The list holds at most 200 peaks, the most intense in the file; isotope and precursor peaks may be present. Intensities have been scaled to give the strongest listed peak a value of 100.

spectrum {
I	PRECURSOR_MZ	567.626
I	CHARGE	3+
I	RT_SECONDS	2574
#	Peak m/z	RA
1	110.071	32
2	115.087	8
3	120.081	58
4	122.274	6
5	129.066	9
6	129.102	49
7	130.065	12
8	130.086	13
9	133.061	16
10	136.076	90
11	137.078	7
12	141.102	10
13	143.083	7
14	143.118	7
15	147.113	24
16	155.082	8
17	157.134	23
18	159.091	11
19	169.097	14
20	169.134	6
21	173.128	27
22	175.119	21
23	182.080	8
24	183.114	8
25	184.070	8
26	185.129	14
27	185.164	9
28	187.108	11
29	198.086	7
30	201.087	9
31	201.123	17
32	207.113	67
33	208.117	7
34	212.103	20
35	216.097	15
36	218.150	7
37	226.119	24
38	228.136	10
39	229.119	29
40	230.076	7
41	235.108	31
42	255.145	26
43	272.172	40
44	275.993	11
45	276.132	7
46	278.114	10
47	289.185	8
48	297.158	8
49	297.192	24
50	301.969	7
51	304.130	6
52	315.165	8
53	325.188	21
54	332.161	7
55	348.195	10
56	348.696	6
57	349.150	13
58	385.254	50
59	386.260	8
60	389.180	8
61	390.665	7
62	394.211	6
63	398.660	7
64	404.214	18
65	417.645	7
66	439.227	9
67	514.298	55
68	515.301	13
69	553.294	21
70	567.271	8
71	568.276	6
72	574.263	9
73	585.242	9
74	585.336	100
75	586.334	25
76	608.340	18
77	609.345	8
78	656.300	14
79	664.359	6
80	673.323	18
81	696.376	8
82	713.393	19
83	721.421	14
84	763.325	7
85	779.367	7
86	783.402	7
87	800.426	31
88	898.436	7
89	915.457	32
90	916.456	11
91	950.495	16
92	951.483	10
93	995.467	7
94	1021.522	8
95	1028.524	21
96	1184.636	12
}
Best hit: AYNPAGVLDSQAELPR 0.50; or AYNPAGVIDSQAELPR 0.50
These differ only by I and L, which have the same mass.
Measured neutral mass: 1699.856 Da
Marked peaks under the best match: 175.119 is y1 +R | 272.172 is y2 +P | 385.254 is y3 +L | 514.298 is y4 +E | 585.336 is y5 +A | 713.393 is y6 +Q | 800.426 is y7 +S | 915.457 is y8 +D | 1028.524 is y9 +L | 1184.636 is y11 +GV | 235.108 is b2 +AY | 349.150 is b3 +N | 574.263 is b6 +PAG | 673.323 is b7 +V | 255.145 is y2-NH3 | 696.376 is y6-NH3 | 348.195 is y6-H2O++ | 783.402 is y7-NH3 | 898.436 is y8-NH3 | 656.300 is b7-NH3 | 207.113 is a2 | 129.066 is AG internal | 141.102 is PA-CO internal | 169.097 is PA internal | 198.086 is SQ-H2O internal | 201.087 is AE internal | 201.123 is LD-CO internal | 212.103 is NP internal | 216.097 is SQ internal | 226.119 is PAG internal | 228.136 is AGV internal | 229.119 is LD internal | 278.114 is YN internal | 325.188 is PAGV internal | 553.294 is PAGVLD internal | 136.076 is imm(Y) | 137.078 is imm(Y) 13C | 208.117 is a2 13C | 348.696 is y6-H2O++ 13C | 386.260 is y3 13C | 515.301 is y4 13C | 586.334 is y5 13C | 916.456 is y8 13C

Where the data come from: The digesting enzyme was trypsin. Instrument: Q Exactive (fragmentation by HCD).